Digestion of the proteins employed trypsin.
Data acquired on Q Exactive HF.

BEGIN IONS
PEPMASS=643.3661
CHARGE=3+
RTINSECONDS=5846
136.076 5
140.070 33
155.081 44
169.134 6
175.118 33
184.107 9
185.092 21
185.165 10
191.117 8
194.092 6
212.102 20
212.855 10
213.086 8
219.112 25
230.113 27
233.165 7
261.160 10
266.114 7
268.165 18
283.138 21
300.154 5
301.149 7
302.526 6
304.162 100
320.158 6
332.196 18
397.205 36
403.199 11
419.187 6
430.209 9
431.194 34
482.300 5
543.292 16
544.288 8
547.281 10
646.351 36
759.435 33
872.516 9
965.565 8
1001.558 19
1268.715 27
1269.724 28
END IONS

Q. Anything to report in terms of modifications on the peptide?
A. Modifications to report: none.

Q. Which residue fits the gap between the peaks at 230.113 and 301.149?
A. Delta = 71.036; match: alanine (A) (residue mass 71.037).

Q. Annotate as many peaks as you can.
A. 175.118 y1, 304.162 y2, 419.187 y3, 547.281 y4, 646.351 y5, 759.435 y6, 872.516 y7, 1001.558 y8, 1268.715 y11, 230.113 b2, 301.149 b3, 212.102 b2-H2O, 213.086 b2-NH3, 283.138 b3-H2O, 430.209 b4-H2O, 431.194 b4-NH3, 543.292 b5-H2O, 155.081 internal PG, 191.117 internal AF-CO, 219.112 internal AF, 233.165 internal FL-CO, 261.160 internal FL, 268.165 internal PGL, 300.154 internal GLE, 320.158 internal TAF, 332.196 internal AFL, 397.205 internal PGLE, 1269.724 y11 isotope

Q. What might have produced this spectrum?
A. QTAFLVPGLEILVKDER - 0.99

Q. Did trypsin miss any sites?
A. Yes, 1: after K14.